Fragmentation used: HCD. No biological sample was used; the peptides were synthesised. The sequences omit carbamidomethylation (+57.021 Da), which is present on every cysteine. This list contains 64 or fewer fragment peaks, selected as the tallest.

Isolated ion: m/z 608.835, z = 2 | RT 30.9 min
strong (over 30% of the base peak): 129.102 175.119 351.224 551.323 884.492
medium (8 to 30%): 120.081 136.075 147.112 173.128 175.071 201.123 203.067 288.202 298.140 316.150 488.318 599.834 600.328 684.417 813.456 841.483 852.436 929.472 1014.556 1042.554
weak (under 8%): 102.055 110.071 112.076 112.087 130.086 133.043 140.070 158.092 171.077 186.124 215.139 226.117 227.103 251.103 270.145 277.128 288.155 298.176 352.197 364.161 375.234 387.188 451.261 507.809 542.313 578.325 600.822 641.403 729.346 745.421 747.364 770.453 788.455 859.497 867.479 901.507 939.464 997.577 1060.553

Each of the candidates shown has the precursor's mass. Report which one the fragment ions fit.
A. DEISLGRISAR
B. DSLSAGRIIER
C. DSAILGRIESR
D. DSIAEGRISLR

(D)
Matches among the b and y ions: 5 for A, 8 for B, 6 for C and 15 for D.

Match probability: 99%
Assignments: E immonium = 102.055 | R-NH3 immonium = 112.087 | y1-NH3 = 158.092 | int(SI-CO) = 173.128 | a2 = 175.071 | y1 = 175.119 | int(SI) = 201.123 | b2 = 203.067 | a3 = 288.155 | y2 = 288.202 | b3-H2O = 298.140 | b3 = 316.150 | y6 2+ = 351.224 | y3 = 375.234 | b4 = 387.188 | y8 2+ = 451.261 | y4 = 488.318 | y9 2+ = 507.809 | y10-H2O 2+ = 542.313 | y10 2+ = 551.323 | precursor-H2O 2+ = 599.834 | precursor-NH3 2+ = 600.328 | y6-NH3 = 684.417 | b7 = 729.346 | y7-NH3 = 813.456 | y8-NH3 = 884.492 | y8 = 901.507 | b9 = 929.472 | y9-NH3 = 997.577 | a10 = 1014.556 | b10 = 1042.554